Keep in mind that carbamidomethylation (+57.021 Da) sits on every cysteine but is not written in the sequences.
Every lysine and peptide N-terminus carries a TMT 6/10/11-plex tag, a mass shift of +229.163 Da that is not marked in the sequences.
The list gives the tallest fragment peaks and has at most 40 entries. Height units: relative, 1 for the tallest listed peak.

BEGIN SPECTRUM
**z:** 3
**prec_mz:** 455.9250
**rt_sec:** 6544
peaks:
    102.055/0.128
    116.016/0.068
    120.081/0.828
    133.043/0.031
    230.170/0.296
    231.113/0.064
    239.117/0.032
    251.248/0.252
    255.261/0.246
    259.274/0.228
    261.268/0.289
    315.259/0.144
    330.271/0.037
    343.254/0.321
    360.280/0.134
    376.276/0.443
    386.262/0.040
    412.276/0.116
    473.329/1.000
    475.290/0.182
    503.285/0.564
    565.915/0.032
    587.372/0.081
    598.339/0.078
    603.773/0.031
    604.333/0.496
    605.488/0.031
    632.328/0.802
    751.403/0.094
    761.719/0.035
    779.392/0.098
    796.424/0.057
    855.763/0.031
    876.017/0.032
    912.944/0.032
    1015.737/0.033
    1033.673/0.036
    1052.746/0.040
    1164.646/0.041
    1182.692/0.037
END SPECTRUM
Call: LCEFNPK
Match confidence: near certain
Other candidates: none
Molecular formula: C56[13C]8H102N12[15N]2O16S; Theoretical neutral mass: 1364.7528 Da; Share of listed intensity explained: 73%; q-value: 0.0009; Protein match: Clathrin light chain (MGAL_10B073122, A0A8B6DB95); Neutral mass: 1364.753 Da; Order not shown by the fragments: none
Marked peaks: {"immonium E": 102.055, "immonium F": 120.081, "immonium C(cam)": 133.043, "intact tag": 230.170, "a1": 315.259, "b1": 343.254, "y1": 376.276, "y2": 473.329, "a2": 475.290, "b2": 503.285, "y3": 587.372, "a3": 604.333, "b3": 632.328, "a4": 751.403, "b4": 779.392}

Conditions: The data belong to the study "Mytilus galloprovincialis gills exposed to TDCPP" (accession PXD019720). The sample analysed here came from Mytilus galloprovincialis. Recorded for this sample: run type: fraction series; material: gills; mixed conditions: control, solvent control (acetone) and TDCPP 10 µg/L at 7 and 28 days; extract: high pH reversed-phase peptide fraction; fraction: fraction 5. The proteins underwent trypsin digestion. Instrument: LTQ Orbitrap Elite.